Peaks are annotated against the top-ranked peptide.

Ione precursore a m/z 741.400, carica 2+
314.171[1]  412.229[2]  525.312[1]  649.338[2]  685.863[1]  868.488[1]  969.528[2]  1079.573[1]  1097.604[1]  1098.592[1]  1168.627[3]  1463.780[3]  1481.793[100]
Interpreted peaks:
ion	m/z
b3	314.171
y3	412.229
y4	525.312
y10++	649.338
y6	868.488
y7	969.528
y8-H2O	1079.573
y9	1168.627
precursor	1481.793
Call: LAEAQTK(hib)ELHQK
How sure: 40%
Also possible: none in contention
Measured neutral mass: 1480.785 Da

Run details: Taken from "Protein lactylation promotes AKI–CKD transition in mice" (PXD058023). The origin of the sample is Mus musculus. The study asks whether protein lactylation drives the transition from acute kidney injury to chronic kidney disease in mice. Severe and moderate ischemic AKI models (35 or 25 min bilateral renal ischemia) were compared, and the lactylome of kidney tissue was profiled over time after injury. Experimental condition: material: kidney. Digestion enzyme: trypsin. Instrument: timsTOF Pro. Fragments with a clear isotope pattern were recalculated as singly charged ions.